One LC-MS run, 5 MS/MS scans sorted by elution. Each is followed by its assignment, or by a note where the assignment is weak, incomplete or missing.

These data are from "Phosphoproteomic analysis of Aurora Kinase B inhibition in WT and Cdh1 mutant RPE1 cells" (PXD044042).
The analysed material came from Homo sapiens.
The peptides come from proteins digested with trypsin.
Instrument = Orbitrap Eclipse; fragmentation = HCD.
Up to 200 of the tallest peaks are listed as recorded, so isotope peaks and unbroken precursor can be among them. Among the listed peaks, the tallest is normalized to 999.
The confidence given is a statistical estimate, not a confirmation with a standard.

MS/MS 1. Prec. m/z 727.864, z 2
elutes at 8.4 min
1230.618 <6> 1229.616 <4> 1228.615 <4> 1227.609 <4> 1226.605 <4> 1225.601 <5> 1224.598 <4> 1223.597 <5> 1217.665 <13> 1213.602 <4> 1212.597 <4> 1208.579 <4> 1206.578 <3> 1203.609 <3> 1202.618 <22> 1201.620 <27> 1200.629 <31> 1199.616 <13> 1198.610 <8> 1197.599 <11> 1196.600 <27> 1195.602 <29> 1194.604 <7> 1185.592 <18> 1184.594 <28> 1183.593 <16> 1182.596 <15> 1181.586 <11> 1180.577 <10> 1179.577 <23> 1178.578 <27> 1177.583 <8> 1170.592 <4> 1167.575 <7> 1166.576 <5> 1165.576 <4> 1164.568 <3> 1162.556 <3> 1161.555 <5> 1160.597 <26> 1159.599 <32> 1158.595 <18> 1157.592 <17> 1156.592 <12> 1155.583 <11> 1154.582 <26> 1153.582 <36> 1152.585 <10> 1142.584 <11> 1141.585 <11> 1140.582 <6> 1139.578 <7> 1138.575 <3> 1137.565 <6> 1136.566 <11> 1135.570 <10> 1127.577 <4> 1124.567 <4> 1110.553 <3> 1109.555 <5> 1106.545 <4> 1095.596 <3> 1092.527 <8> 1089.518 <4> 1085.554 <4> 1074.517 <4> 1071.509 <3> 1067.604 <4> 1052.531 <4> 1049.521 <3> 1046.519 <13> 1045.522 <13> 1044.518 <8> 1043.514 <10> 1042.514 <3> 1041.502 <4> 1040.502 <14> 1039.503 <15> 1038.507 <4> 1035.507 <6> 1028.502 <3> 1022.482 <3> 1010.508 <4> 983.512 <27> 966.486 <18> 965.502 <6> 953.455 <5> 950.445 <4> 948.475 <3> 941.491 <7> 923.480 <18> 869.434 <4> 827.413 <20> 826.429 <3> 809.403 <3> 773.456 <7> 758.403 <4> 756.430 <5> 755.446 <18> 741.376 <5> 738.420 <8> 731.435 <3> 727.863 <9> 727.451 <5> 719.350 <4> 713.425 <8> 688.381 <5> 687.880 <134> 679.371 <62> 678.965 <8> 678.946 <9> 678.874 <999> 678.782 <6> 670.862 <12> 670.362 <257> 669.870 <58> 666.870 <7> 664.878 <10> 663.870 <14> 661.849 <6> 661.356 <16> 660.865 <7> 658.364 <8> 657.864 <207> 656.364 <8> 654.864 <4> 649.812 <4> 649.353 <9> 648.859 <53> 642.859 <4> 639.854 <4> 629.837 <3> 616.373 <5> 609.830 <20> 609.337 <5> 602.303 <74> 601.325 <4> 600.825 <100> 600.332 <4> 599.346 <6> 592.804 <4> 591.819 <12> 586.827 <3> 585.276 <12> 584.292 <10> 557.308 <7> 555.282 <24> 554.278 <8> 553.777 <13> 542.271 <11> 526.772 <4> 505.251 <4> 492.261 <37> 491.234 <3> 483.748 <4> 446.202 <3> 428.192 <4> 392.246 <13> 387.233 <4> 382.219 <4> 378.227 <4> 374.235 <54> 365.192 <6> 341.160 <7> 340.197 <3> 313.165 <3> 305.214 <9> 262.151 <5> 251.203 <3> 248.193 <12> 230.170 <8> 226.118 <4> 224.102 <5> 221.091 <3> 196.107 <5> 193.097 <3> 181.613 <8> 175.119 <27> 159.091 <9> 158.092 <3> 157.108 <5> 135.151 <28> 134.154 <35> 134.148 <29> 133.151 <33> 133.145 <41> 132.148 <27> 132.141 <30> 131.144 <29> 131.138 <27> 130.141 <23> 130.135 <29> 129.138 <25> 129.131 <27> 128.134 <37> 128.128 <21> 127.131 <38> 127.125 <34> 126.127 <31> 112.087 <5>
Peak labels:
112.087  imm(R-NH3)
126.127  tag reporter
127.125  tag reporter
127.131  tag reporter
128.128  tag reporter
128.134  tag reporter
129.131  tag reporter
129.138  tag reporter
130.135  tag reporter
130.141  tag reporter
131.138  tag reporter
131.144  tag reporter
132.141  tag reporter
132.148  tag reporter
133.145  tag reporter
133.151  tag reporter
134.148  tag reporter
134.154  tag reporter
135.151  tag reporter
157.108  y1-H2O
158.092  y1-NH3
159.091  imm(W)
175.119  y1
226.118  PQ internal
262.151  y2
305.214  tag ion
341.160  PGW internal
378.227  b4-H3PO4++
382.219  PQR internal
428.192  PGWS internal
483.748  y8-NH3++
492.261  y8++
505.251  y4
584.292  y5-H2O
585.276  y5-NH3
591.819  b8-H3PO4++
599.346  b3-H3PO4
602.303  y5
678.874  precursor-H3PO4++
679.371  precursor-H3PO4++ M+1
719.350  precursor-NH3++
727.863  precursor++
741.376  y6-NH3
755.446  b4-H3PO4
758.403  y6
869.434  y7-NH3
965.502  y8-H2O
966.486  y8-NH3
983.512  y8
1095.596  b7-H3PO4
Candidate sequences:
1. (tmtpro)-S(ph)PQRPGWSR, 0.90
Modifications: a TMTpro tag on the N-terminus and phosphorylation on S1; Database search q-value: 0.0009; Source protein: Serine/arginine repetitive matrix protein 2 (SRRM2, Q9UQ35); Protein's organism: Homo sapiens

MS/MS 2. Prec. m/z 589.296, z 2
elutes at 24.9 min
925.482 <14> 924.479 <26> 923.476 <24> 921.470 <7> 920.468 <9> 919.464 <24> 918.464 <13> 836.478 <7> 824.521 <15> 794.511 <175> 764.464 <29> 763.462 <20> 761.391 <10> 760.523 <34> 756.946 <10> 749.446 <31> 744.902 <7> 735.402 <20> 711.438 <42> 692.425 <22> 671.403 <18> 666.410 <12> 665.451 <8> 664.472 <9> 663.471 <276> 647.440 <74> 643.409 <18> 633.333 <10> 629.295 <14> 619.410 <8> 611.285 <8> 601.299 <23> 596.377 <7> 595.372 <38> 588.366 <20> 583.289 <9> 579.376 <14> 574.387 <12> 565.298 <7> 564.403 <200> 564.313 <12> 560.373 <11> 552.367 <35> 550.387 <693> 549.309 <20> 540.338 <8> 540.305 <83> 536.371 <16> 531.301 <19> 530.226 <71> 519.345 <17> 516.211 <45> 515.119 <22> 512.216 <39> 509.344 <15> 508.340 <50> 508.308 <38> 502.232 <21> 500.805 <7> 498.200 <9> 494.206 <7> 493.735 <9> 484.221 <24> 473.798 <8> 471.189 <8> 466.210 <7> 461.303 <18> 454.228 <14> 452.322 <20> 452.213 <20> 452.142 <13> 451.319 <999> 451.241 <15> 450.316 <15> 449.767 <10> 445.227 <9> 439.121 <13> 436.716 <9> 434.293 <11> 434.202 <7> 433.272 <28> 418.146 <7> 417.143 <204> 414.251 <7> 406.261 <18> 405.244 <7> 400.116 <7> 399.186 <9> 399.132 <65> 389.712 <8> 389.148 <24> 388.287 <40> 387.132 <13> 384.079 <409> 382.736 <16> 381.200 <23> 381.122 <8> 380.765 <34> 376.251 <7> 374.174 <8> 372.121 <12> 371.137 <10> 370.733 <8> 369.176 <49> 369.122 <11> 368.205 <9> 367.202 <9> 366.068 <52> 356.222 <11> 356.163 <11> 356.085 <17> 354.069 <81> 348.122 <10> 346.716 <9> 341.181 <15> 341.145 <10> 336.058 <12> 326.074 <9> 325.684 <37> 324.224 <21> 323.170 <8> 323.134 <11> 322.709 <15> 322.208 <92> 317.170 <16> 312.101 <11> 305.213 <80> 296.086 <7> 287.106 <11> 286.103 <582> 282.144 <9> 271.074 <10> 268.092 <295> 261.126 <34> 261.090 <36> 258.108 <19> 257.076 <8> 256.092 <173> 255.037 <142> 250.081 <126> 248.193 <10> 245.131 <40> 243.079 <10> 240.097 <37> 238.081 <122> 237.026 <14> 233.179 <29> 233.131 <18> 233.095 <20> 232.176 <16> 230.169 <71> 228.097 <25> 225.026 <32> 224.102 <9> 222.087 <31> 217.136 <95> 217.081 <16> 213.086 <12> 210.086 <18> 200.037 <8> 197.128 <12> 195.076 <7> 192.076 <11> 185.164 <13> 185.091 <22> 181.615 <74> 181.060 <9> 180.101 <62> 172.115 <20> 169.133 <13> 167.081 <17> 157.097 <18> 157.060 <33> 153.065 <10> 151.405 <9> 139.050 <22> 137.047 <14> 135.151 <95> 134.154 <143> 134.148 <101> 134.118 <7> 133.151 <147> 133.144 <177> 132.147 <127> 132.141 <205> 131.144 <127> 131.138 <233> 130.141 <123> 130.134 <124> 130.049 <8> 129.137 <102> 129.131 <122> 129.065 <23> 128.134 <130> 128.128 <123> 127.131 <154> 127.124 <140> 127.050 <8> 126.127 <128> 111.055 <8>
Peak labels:
126.127  tag reporter
127.124  tag reporter
127.131  tag reporter
128.128  tag reporter
128.134  tag reporter
129.131  tag reporter
129.137  tag reporter
130.134  tag reporter
130.141  tag reporter
131.138  tag reporter
131.144  tag reporter
132.141  tag reporter
132.147  tag reporter
133.144  tag reporter
133.151  tag reporter
134.148  tag reporter
134.154  tag reporter
135.151  tag reporter
305.213  tag ion
417.143  b4-H3PO4
418.146  b4-H3PO4 M+1
434.293  y1-NH3
451.319  y1
452.322  y1 M+1
515.119  b4
530.226  b5-H3PO4
540.305  precursor-H3PO4++
550.387  y2
629.295  b6-H3PO4
663.471  y3
664.472  y3 M+1
Candidate sequences:
1. (ac)-AS(ph)M(ox)SIVK(tmtpro), 0.50
2. (ac)-ASM(ox)S(ph)IVK(tmtpro), 0.40
Source protein: 5-hydroxytryptamine receptor 3D (HTR3D, Q70Z44); Protein's organism: Homo sapiens

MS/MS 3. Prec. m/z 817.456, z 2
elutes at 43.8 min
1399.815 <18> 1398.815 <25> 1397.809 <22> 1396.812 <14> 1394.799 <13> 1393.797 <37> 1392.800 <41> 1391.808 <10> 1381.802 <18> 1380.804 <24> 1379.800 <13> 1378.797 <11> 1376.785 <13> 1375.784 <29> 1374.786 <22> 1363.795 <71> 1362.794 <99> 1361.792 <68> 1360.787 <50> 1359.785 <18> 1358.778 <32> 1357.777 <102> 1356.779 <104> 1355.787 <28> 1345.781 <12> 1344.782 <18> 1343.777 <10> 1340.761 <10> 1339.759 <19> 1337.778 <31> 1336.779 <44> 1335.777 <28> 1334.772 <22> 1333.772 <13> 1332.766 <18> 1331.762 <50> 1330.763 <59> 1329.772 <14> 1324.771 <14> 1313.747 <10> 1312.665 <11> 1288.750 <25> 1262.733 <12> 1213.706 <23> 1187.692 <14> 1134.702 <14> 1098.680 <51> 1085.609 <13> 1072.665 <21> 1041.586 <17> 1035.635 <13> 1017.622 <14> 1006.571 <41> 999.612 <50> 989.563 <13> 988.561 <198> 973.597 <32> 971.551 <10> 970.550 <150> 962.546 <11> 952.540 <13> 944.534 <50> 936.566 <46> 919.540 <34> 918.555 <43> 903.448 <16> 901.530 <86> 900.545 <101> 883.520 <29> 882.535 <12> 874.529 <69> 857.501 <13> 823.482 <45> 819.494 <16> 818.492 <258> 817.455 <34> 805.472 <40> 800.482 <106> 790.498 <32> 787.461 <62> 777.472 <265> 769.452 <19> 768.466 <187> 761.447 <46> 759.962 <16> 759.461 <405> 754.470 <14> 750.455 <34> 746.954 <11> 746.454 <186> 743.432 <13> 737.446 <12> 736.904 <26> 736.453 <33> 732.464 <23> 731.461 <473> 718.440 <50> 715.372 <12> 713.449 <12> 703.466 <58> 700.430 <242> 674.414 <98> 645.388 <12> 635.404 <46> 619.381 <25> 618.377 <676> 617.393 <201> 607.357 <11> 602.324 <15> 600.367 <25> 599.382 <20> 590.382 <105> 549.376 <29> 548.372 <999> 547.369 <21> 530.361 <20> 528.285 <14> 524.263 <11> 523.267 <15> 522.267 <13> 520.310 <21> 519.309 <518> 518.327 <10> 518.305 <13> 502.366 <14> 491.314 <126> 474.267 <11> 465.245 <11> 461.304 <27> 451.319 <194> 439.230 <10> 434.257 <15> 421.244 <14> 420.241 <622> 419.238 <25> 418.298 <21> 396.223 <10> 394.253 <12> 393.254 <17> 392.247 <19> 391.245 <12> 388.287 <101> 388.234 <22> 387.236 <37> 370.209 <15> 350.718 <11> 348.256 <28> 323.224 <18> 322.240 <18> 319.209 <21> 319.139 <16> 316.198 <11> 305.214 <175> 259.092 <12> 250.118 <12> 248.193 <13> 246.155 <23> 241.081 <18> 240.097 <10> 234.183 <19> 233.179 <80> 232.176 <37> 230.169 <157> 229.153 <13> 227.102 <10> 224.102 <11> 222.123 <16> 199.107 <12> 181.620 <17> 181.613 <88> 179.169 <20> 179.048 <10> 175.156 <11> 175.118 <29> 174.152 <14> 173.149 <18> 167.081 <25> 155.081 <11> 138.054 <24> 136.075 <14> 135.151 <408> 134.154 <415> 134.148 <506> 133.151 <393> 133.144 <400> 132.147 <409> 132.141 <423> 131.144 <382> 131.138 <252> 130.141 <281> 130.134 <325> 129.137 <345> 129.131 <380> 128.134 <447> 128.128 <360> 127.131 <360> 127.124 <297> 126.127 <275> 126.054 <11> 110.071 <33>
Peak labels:
126.127  tag reporter
127.124  tag reporter
127.131  tag reporter
128.128  tag reporter
128.134  tag reporter
129.131  tag reporter
129.137  tag reporter
130.134  tag reporter
130.141  tag reporter
131.138  tag reporter
131.144  tag reporter
132.141  tag reporter
132.147  tag reporter
133.144  tag reporter
133.151  tag reporter
134.148  tag reporter
134.154  tag reporter
135.151  tag reporter
305.214  tag ion
392.247  a1
420.241  b1
421.244  b1 M+1
451.319  y1
491.314  a2
519.309  b2
520.310  b2 M+1
530.361  y2-H2O
548.372  y2
549.376  y2 M+1
590.382  a3
600.367  b3-H2O
617.393  y3-H3PO4
618.377  b3
619.381  b3 M+1
703.466  a4
713.449  b4-H2O
715.372  y3
718.440  y4-H3PO4
731.461  b4
732.464  b4 M+1
768.466  precursor-H3PO4++
800.482  b5-H2O
805.472  y5-H3PO4
817.455  precursor++
901.530  b6-H2O
903.448  y5
918.555  y6-H3PO4
919.540  b6
988.561  b7-H3PO4
989.563  b7-H3PO4 M+1
1017.622  y7-H3PO4
1085.609  b8-H3PO4
Candidate sequences:
1. (tmtpro)-DVVLSTS(ph)PK(tmtpro), 0.45
2. (tmtpro)-DVVLS(ph)TSPK(tmtpro), 0.45
3. (tmtpro)-DVVLST(ph)SPK(tmtpro), 0.05
Source protein: Ubiquitin carboxyl-terminal hydrolase 36 (USP36, Q9P275); Protein's organism: Homo sapiens

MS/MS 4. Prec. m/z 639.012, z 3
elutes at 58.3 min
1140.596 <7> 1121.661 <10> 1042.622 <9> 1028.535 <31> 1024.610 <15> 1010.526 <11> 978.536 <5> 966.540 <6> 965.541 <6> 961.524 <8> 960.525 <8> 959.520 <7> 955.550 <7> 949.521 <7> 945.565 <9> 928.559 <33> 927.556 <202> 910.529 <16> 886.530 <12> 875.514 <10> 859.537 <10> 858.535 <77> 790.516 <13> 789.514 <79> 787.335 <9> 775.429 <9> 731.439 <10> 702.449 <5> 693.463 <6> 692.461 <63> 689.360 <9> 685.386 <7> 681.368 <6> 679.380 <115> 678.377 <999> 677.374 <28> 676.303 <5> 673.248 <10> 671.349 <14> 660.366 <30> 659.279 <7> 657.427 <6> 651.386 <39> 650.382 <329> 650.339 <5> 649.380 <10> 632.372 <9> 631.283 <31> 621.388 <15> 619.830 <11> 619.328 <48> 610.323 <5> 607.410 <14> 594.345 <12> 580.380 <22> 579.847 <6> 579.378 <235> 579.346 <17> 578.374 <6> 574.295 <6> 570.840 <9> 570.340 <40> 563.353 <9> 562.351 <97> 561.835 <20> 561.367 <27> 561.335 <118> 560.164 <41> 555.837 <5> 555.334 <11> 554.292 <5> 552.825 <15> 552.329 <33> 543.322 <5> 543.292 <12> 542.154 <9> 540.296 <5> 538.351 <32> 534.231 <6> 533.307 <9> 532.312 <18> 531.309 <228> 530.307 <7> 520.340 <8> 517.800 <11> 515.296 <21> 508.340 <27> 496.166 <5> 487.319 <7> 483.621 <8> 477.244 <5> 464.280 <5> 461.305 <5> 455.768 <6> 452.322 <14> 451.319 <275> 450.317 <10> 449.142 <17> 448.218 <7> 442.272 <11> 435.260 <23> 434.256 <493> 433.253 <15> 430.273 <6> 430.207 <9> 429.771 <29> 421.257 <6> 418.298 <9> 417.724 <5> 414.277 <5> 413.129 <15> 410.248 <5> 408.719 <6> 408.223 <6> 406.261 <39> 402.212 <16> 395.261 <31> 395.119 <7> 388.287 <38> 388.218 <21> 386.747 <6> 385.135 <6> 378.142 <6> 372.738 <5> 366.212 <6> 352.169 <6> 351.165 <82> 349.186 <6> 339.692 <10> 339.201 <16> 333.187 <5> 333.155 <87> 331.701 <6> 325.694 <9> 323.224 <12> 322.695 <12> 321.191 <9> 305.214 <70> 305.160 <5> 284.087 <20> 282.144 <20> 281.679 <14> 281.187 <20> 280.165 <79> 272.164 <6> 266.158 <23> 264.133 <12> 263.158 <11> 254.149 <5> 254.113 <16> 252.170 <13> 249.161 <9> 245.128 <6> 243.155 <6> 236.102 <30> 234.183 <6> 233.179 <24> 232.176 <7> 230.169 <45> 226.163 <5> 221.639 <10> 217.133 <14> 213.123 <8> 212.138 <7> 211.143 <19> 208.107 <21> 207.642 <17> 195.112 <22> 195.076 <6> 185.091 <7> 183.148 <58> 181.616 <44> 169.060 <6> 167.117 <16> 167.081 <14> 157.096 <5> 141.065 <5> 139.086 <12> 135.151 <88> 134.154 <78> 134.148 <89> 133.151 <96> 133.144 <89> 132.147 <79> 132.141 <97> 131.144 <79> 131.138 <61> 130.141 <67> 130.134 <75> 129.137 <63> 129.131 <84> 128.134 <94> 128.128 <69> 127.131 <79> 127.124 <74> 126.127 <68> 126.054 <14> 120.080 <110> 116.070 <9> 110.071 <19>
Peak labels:
120.080  imm(F)
126.127  tag reporter
127.124  tag reporter
127.131  tag reporter
128.128  tag reporter
128.134  tag reporter
129.131  tag reporter
129.137  tag reporter
130.134  tag reporter
130.141  tag reporter
131.138  tag reporter
131.144  tag reporter
132.141  tag reporter
132.147  tag reporter
133.144  tag reporter
133.151  tag reporter
134.148  tag reporter
134.154  tag reporter
135.151  tag reporter
157.096  PS-CO internal
167.081  PS-H2O internal
167.117  PP-CO internal
183.148  PL-CO internal
185.091  PS internal
195.112  PP internal
211.143  PL internal
217.133  PF-CO internal
226.163  y1++
245.128  PF internal
264.133  PPS-H2O internal
281.679  y2-NH3++
282.144  PPS internal
305.214  tag ion
339.201  PLQ internal
378.142  S(ph)PL internal
386.747  y4-NH3++
395.261  y4++
406.261  a1
429.771  y5-H3PO4++
430.273  y5-H3PO4++ M+1
434.256  b1
435.260  b1 M+1
449.142  PPSS(ph) internal
451.319  y1
452.322  y1 M+1
531.309  b2
532.312  b2 M+1
561.367  y2-H2O
562.351  y2-NH3
563.353  y2-NH3 M+1
570.340  y8-H3PO4++
570.840  y8-H3PO4++ M+1
579.378  y2
580.380  y2 M+1
610.323  y8-H2O++
619.328  y8++
619.830  y8++ M+1
650.382  a3
651.386  a3 M+1
659.279  PPSS(ph)PL internal
660.366  b3-H2O
678.377  b3
679.380  b3 M+1
692.461  y3
693.463  y3 M+1
775.429  b4
789.514  y4
790.516  y4 M+1
858.535  y5-H3PO4
859.537  y5-H3PO4 M+1
945.565  y6-H3PO4
959.520  b6
960.525  b6 M+1
961.524  b6 M+2
1028.535  b7-H3PO4
1042.622  y7-H3PO4
1140.596  y7
Candidate sequences:
1. (tmtpro)-EPFPPSS(ph)PLQK(tmtpro), 0.98
Modifications: a TMTpro tag on the N-terminus, phosphorylation on S7 and a TMTpro tag on K11; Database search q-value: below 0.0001; Source protein: Triple functional domain protein (TRIO, O75962); Protein's organism: Homo sapiens

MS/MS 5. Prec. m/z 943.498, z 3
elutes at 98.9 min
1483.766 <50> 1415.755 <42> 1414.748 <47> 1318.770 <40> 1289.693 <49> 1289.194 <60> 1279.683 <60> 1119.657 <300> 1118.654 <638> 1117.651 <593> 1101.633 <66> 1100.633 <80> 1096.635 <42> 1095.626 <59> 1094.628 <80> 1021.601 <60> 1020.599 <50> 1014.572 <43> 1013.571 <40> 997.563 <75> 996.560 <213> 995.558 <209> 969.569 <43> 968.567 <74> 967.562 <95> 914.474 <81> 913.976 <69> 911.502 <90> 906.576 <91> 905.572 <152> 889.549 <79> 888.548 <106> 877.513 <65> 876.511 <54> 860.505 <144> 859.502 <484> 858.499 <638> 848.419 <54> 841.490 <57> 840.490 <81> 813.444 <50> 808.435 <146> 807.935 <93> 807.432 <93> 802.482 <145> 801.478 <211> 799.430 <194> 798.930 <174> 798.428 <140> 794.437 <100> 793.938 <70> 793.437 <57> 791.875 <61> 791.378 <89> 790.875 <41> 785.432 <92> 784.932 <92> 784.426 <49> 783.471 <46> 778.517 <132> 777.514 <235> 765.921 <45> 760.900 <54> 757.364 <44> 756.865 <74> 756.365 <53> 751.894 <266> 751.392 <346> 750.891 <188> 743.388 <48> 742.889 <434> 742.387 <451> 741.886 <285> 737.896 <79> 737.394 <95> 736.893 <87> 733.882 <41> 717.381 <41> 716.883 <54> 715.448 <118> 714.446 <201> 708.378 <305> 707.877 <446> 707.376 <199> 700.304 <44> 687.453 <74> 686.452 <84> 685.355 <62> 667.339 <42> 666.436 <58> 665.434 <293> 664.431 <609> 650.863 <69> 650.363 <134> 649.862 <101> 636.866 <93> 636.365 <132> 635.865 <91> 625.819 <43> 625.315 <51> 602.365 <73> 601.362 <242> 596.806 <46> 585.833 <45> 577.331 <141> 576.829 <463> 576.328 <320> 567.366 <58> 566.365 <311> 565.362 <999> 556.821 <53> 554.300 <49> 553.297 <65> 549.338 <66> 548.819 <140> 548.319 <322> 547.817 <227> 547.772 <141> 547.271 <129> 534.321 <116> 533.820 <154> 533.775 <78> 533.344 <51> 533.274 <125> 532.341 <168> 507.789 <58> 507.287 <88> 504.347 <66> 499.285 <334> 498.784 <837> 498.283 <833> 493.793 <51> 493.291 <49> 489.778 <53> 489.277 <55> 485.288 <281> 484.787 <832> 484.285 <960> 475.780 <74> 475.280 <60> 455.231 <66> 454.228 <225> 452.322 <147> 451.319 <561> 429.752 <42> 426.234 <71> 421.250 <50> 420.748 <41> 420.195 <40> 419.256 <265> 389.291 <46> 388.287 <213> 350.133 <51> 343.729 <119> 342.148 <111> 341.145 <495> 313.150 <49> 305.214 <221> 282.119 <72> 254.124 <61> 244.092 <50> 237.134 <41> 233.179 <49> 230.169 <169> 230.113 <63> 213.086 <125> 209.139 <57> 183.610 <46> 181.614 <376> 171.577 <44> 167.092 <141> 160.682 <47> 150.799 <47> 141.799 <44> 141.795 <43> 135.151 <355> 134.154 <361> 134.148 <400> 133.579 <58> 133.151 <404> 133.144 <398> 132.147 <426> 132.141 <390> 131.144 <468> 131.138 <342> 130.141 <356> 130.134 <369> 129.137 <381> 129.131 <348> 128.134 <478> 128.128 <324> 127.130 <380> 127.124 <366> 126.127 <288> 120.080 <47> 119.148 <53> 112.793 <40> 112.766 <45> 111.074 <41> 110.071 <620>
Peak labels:
110.071  imm(H)
111.074  imm(H) M+1
120.080  imm(F)
126.127  tag reporter
127.124  tag reporter
127.130  tag reporter
128.128  tag reporter
128.134  tag reporter
129.131  tag reporter
129.137  tag reporter
130.134  tag reporter
130.141  tag reporter
131.138  tag reporter
131.144  tag reporter
132.141  tag reporter
132.147  tag reporter
133.144  tag reporter
133.151  tag reporter
134.148  tag reporter
134.154  tag reporter
135.151  tag reporter
209.139  HV-CO internal
213.086  PD internal
237.134  HV internal
244.092  DQ internal
282.119  SGH internal
305.214  tag ion
341.145  PDQ internal
342.148  PDQ internal M+1
350.133  FDS internal
419.256  b1
451.319  y1
452.322  y1 M+1
454.228  LPDQ internal
455.231  LPDQ internal M+1
498.283  b7-H3PO4++
498.784  b7-H3PO4++ M+1
499.285  b7-H3PO4++ M+2
504.347  a2
532.341  b2
533.344  b2 M+1
547.271  b7++
547.772  b7++ M+1
547.817  b8-H3PO4++
553.297  PDQLV internal
554.300  PDQLV internal M+1
565.362  y2
566.365  y2 M+1
567.366  y2 M+2
576.328  b9-H3PO4++
596.806  b8++
601.362  b3-H3PO4
602.365  b3-H3PO4 M+1
625.315  b9++
625.819  b9++ M+1
649.862  b10-H3PO4++
650.363  b10-H3PO4++ M+1
650.863  b10-H3PO4++ M+2
664.431  y3
665.434  y3 M+1
666.436  y3 M+2
667.339  PDQLVN internal
707.376  b11-H3PO4++
714.446  b4-H3PO4
715.448  b4-H3PO4 M+1
750.891  b12-H3PO4++
756.365  b11++
756.865  b11++ M+1
757.364  b11++ M+2
777.514  y4
778.517  y4 M+1
790.875  b12-H2O++
801.478  b5-H3PO4
802.482  b5-H3PO4 M+1
807.432  b13-H3PO4++
807.935  b13-H3PO4++ M+1
808.435  b13-H3PO4++ M+2
858.499  b6-H3PO4
859.502  b6-H3PO4 M+1
860.505  b6-H3PO4 M+2
888.548  y5-NH3
889.549  y5-NH3 M+1
905.572  y5
906.576  y5 M+1
995.558  b7-H3PO4
996.560  b7-H3PO4 M+1
997.563  b7-H3PO4 M+2
1020.599  y6
1021.601  y6 M+1
1094.628  b8-H3PO4
1095.626  b8-H3PO4 M+1
1096.635  b8-H3PO4 M+2
1100.633  y7-NH3
1101.633  y7-NH3 M+1
1117.651  y7
1118.654  y7 M+1
1119.657  y7 M+2
1414.748  precursor++
Candidate sequences:
1. (tmtpro)-NLS(ph)LSGHVGFDSLPDQLVNK(tmtpro), 0.85
2. (tmtpro)-NLSLS(ph)GHVGFDSLPDQLVNK(tmtpro), 0.15
Modifications: a TMTpro tag on the N-terminus, phosphorylation on S3 and a TMTpro tag on K20; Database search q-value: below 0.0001; Source protein: Septin-11 (SEPTIN11, Q9NVA2); Protein's organism: Homo sapiens